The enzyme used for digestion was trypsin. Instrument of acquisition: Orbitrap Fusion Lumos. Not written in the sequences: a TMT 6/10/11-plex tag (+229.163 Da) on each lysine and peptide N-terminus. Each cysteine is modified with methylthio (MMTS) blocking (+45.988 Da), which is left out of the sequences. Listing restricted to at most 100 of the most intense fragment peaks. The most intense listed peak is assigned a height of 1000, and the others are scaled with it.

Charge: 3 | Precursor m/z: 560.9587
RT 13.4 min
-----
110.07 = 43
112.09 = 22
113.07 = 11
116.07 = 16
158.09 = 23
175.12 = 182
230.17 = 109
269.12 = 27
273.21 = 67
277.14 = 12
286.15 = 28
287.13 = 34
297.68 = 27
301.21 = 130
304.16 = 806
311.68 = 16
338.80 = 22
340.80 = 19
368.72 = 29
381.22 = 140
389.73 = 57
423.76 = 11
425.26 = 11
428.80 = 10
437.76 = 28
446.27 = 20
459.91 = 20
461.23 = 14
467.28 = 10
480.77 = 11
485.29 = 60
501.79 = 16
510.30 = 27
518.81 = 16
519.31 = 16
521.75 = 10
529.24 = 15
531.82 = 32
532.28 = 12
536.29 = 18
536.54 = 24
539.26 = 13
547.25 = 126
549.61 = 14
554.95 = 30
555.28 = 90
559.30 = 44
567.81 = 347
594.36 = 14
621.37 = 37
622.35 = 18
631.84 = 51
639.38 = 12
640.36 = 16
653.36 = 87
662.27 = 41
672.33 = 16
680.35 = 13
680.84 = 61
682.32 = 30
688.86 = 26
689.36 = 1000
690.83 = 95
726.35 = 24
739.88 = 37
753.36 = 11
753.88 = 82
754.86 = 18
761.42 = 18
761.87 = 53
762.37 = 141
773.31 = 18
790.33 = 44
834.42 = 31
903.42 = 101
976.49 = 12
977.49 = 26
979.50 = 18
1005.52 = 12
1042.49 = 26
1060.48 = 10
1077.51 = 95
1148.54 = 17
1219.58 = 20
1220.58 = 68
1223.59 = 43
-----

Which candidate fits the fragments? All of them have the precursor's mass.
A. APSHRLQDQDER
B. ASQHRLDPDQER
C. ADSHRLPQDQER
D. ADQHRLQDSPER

Answer: A
Tally of matched b and y ions: 18 for A, 9 for B, 8 for C and 6 for D.

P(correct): 99%
Assignments:
ion	m/z
imm(H)	110.07
imm(R-NH3)	112.09
y1-NH3+	158.09
y1+	175.12
tag ion	230.17
a1+	273.21
y2-H2O+	286.15
y2-NH3+	287.13
b1+	301.21
y2+	304.16
b4++	311.68
b5-NH3++	381.22
b5++	389.73
b6-NH3++	437.76
b6++	446.27
b3-H2O+	467.28
b3+	485.29
b7-NH3++	501.79
b7++	510.30
y8-NH3++	521.75
y4-H2O+	529.24
y4+	547.25
prec-H2O+++	554.95
prec-NH3+++	555.28
b8-NH3++	559.30
b8++	567.81
a4+	594.36
b4+	622.35
b9++	631.84
y5+	662.27
b10-H2O++	680.35
b10-NH3++	680.84
y11-NH3++	682.32
b10++	689.36
y11++	690.83
b11++	753.88
b5-NH3+	761.42
y6-NH3+	773.31
y6+	790.33
y7+	903.42
y8-NH3+	1042.49